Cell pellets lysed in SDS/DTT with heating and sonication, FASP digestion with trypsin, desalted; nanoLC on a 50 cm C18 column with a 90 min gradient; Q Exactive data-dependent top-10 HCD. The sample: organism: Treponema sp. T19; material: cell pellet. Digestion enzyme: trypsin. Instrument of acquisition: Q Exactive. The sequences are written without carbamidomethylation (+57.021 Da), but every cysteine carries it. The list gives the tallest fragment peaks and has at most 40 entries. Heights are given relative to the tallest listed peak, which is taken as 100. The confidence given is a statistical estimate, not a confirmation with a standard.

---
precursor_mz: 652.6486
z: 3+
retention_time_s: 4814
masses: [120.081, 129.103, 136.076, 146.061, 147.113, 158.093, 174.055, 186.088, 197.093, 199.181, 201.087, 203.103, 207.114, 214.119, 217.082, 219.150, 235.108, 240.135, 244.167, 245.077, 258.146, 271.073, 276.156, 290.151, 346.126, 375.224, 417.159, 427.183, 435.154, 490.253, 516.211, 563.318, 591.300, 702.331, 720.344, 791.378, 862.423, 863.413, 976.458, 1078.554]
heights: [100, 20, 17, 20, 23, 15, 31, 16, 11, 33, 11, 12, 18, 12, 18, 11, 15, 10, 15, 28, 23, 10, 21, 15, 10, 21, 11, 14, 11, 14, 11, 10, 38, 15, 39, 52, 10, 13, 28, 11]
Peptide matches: {"VW[+3.9949]DEISFVNAAETDVEK": 0.90}
Chemical formula: C86H130N20O32; Mass error: +4.1 ppm; Share of listed intensity explained: 72%; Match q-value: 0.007; Source protein: Cytoplasmic filament protein A (HMPREF9195_01618, A0AA87TEN0); Residues: 469-485; Neutral mass: 1954.924 Da; Order not shown by the fragments: V1-W2, D3-V8
Labelled peaks: imm. F at 120.081, y7 at 791.378, y6 at 720.344, y5 at 591.300, y9 at 976.458, internal-DE at 245.077, y1 at 147.113, y2-H2O at 258.146, y2 at 276.156, y3 at 375.224, y1-H2O at 129.103, internal-TD at 217.082, internal-SF-CO at 207.114, internal-NA at 186.088, internal-SF at 235.108, internal-NA-CO at 158.093, b2 at 290.151, y6-H2O at 702.331, y4 at 490.253, internal-VN at 214.119, internal-AE at 201.087, internal-W[+3.9949]DE at 435.154, b4-H2O at 516.211, internal-ETD at 346.126, y8 at 862.423